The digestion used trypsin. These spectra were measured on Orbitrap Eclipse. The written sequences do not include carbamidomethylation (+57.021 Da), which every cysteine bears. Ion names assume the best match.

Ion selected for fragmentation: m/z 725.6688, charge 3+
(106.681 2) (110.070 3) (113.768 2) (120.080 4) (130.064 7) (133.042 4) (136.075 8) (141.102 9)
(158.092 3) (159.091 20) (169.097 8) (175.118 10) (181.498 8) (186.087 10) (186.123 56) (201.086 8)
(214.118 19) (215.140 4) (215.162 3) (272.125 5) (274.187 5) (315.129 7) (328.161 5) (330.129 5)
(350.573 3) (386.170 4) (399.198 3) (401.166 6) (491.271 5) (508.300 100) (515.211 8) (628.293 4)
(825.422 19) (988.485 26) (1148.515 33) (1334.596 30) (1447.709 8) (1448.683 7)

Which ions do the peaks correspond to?
110.07: imm. H | 133.04: imm. C(cam) | 136.08: imm. Y | 158.09: y_1-NH3 | 159.09: imm. W | 175.12: y_1 | 186.09: internal NA | 186.12: a_2 | 201.09: internal AE | 214.12: b_2 | 272.13: internal AEA | 274.19: y_2 | 315.13: internal NAE | 328.16: b_3 | 330.13: internal EAE | 399.20: b_4 | 401.17: internal AEAE | 491.27: y_4-NH3 | 508.30: y_4 | 825.42: y_7 | 988.49: y_8 | 1148.52: y_9 | 1334.60: y_10

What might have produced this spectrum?
NVNAEAEIWCYTTDPHVR
ID confidence: 99%

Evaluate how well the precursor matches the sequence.
Taking 725.6690 as the calculated m/z, the error equals -0.2 ppm.

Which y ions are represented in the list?
y1, y2, y4, y7, y8, y9 and y10.